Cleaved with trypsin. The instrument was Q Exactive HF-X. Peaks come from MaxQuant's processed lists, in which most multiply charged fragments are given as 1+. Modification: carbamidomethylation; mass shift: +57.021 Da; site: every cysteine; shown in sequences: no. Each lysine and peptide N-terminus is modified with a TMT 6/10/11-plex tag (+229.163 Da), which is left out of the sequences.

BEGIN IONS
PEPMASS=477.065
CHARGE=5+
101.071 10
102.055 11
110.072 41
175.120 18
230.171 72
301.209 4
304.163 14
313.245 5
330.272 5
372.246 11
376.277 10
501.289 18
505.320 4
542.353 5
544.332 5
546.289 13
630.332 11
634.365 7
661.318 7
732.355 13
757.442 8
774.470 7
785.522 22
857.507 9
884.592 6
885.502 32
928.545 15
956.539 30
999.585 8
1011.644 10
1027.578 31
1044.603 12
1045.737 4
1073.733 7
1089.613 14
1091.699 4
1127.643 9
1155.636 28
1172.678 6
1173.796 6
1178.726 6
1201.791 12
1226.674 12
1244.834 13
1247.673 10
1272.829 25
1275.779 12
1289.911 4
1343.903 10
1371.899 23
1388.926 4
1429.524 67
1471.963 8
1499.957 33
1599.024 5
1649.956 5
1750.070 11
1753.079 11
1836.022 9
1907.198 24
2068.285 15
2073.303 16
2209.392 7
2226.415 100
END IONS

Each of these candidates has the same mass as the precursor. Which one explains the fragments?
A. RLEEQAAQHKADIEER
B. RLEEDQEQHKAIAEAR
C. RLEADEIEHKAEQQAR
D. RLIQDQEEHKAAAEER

A, i.e. RLEEQAAQHKADIEER. Totals of matched b and y ions: 14 for A, 2 for B, 1 for C and 2 for D.

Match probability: 0.99
Interpreted peaks: imm. Q (101.07) | imm. E (102.06) | imm. H (110.07) | y1 (175.12) | cleaved tag (230.17) | y2 (304.16) | int KAD (544.33) | y4 (546.29) | y5 (661.32) | y6 (732.36) | b4 (757.44) | a5 (857.51) | b5 (885.50) | a6 (928.55) | b6 (956.54) | a7 (999.59) | b7 (1027.58) | y7 (1089.61) | a8 (1127.64) | b8 (1155.64) | y8 (1226.67) | b10 (1649.96) | b12 (1836.02)